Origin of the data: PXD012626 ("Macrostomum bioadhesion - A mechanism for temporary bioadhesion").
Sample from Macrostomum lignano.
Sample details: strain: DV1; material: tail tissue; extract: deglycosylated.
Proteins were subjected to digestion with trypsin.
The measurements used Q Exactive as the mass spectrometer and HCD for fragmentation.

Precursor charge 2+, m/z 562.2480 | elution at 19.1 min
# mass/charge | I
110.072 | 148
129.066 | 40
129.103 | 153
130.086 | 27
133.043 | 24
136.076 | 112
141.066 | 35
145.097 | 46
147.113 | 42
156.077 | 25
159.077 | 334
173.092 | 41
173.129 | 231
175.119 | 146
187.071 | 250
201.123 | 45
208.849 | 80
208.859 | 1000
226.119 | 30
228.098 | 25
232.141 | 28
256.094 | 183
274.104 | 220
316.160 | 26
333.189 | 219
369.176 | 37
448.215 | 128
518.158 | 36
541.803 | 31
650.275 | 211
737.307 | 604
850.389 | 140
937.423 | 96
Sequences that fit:
1. DASLSSDDTGR (prob. 0.99)
PTMs: none | Elemental formula: C42H70N14O22 | Mass error: +2.3 ppm | Intensity explained: 60% | Bond coverage: 8 of 10
Assigned peaks:
ion	m/z
a2	159.077
SL-CO internal	173.129
y1	175.119
b2	187.071
SL internal	201.123
y2	232.141
b3-H2O	256.094
b3	274.104
y3-NH3	316.160
y3	333.189
b4-H2O	369.176
y4	448.215
y6	650.275
y7	737.307
y8	850.389
y9	937.423